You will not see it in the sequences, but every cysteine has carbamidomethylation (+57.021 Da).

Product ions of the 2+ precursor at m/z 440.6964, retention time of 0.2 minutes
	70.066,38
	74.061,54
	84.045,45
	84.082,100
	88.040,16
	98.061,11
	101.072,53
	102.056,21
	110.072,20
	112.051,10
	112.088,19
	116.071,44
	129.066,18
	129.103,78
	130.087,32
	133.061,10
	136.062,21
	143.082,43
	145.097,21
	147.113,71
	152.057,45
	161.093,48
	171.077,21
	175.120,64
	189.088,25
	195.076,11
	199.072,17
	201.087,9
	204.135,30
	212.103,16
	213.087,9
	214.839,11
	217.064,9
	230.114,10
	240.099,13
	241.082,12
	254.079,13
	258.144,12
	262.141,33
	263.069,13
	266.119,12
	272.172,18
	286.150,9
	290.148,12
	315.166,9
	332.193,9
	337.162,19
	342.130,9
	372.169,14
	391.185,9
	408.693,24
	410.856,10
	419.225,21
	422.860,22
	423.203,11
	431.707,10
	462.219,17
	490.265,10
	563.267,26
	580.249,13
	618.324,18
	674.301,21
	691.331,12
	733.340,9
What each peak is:
147.113 → y1 +K
204.135 → y2 +G
332.193 → y3 +Q
419.225 → y4 +S
490.265 → y5 +A
618.324 → y7 +GA
733.340 → y8 +D
263.069 → b2 +M(+15.99)D
129.103 → y1-H2O
130.087 → y1-NH3
315.166 → y3-NH3
199.072 → b2-CH4SO
84.045 → Imm-Q-NH3
84.082 → Imm-K-NH3
88.040 → Imm-D
101.072 → Imm-Q
Candidate: M(+15.99)DGAASQGK
Estimated confidence: confident, 99%
Mods: oxidation on M1 | Theoretical neutral mass: 879.3756 Da | Precursor error: +3.0 ppm | Share of listed intensity explained: 36% | Bonds covered: 7 of 8 | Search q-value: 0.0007

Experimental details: Sampled organism(s): Homo sapiens. The sample: time: 1 h; method: label-free. Digested with trypsin. Fragmentation technique: HCD.